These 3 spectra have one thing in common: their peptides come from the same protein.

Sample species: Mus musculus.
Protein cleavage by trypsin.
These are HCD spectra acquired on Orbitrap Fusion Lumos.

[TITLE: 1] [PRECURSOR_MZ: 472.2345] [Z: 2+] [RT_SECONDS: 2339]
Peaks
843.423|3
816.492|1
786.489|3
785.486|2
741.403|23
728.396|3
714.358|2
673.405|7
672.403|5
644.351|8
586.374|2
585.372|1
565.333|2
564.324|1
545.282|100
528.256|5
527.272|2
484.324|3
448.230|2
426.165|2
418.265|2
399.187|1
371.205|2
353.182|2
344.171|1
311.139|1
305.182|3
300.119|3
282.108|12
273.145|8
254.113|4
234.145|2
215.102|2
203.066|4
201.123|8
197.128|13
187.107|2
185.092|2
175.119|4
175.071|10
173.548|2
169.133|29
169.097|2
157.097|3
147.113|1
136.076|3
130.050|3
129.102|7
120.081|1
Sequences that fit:
* DSPVPSWR (prob. 99%)
Explained peaks: 157.097 internal SP-CO; 169.133 internal PV-CO; 175.071 a2; 175.119 y1; 185.092 internal SP; 197.128 internal PV; 203.066 b2; 273.145 y4++; 282.108 b3-H2O; 300.119 b3; 344.171 y2-NH3; 371.205 y6++; 399.187 b4; 448.230 y3; 527.272 y4-H2O; 528.256 y4-NH3; 545.282 y4; 644.351 y5; 741.403 y6

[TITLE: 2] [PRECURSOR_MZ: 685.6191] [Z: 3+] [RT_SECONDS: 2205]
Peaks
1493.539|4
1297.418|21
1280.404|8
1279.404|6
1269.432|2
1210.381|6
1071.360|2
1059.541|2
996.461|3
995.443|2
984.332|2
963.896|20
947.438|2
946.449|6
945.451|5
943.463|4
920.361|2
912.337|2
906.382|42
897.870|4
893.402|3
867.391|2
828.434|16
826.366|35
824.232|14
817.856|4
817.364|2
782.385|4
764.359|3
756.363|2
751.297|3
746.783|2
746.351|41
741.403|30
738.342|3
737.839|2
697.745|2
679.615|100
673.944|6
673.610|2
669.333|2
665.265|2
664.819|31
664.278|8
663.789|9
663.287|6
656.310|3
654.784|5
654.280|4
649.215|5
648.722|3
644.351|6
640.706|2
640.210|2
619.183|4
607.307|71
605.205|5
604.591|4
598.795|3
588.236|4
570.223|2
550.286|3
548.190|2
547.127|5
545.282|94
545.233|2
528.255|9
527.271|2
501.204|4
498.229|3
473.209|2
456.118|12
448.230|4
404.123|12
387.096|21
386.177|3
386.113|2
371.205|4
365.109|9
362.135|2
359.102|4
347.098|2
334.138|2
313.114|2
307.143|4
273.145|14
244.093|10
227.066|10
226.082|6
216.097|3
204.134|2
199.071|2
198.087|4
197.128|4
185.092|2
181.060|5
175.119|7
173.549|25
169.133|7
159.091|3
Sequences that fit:
* QDC[Carbamidomethyl]C[Carbamidomethyl]YDNRDSPVPSWR (prob. 99%)
Explained peaks: 159.091 imm W; 169.133 internal PV-CO; 175.119 y1; 185.092 internal SP; 197.128 internal PV; 216.097 a2; 226.082 b2-H2O; 227.066 b2-NH3; 244.093 b2; 273.145 y4++; 371.205 y6++; 386.113 b3-H2O; 386.177 internal DNR; 387.096 b3-NH3; 404.123 b3; 448.230 y3; 473.209 internal NRDS; 501.204 internal DNRD; 527.271 y4-H2O; 528.255 y4-NH3; 545.282 y4; 547.127 b4-NH3; 550.286 y9++; 598.795 y10-NH3++; 604.591 y14+++; 605.205 b9-H2O++; 607.307 y10++; 644.351 y5; 648.722 b10-H2O++; 649.215 b10-NH3++; 656.310 y11-NH3++; 664.819 y11++; 679.615 precursor-H2O+++; 697.745 b11-NH3++; 737.839 y12-NH3++; 738.342 y12-NH3++ isotope; 741.403 y6; 746.351 y12++; 746.783 b12-H2O++; 817.364 y13-H2O++; 817.856 y13-NH3++; 824.232 b6-H2O; 826.366 y13++; 828.434 y7; 897.870 y14-NH3++; 906.382 y14++; 943.463 y8; 963.896 y15++; 1210.381 b9-NH3; 1297.418 b10-NH3; 1493.539 b12-NH3

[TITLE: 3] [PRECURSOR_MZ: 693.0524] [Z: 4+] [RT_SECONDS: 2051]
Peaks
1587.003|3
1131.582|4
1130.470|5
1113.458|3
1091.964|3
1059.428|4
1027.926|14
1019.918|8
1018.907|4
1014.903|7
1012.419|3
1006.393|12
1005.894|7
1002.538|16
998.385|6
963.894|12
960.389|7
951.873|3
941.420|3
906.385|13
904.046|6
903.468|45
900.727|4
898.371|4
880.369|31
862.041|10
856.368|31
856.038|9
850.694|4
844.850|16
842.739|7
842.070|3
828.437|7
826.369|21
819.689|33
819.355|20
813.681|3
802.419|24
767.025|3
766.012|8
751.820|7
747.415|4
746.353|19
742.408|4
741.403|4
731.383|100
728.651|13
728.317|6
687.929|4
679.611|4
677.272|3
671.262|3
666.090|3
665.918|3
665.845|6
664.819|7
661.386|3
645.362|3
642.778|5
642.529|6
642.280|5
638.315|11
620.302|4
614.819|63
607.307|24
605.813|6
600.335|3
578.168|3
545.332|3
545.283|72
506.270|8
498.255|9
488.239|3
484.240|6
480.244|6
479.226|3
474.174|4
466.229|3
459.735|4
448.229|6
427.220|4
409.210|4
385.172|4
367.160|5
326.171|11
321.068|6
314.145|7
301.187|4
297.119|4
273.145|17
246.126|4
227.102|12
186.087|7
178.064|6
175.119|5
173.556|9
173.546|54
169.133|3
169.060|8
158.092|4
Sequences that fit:
* ANQC[Carbamidomethyl]LKQDC[Carbamidomethyl]C[Carbamidomethyl]YDNRDSPVPSWR (prob. 99%)
Explained peaks: 158.092 a2; 169.060 b2-NH3; 175.119 y1; 186.087 b2; 273.145 y4++; 297.119 b3-NH3; 314.145 b3; 448.229 y3; 474.174 b4; 545.283 y4; 607.307 y10++; 664.819 y11++; 728.317 y17+++; 728.651 y17+++ isotope; 741.403 y6; 746.353 y12++; 766.012 y18+++; 819.355 y19+++; 819.689 y19+++ isotope; 826.369 y13++; 828.437 y7; 862.041 y20+++; 906.385 y14++; 941.420 b8-NH3; 963.894 y15++; 1005.894 b16-H2O++; 1006.393 b16-NH3++; 1014.903 b16++; 1027.926 y16++; 1091.964 y17++

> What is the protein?
2'-5'-oligoadenylate synthase-like protein 1 (Oasl1, Q8VI94).

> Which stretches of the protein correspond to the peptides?
ANQCLKQDCCYDNRDSPVPSWR (322-343), QDCCYDNRDSPVPSWR (328-343), DSPVPSWR (336-343).

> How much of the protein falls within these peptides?
Covered: 22 of 511 residues = 4%.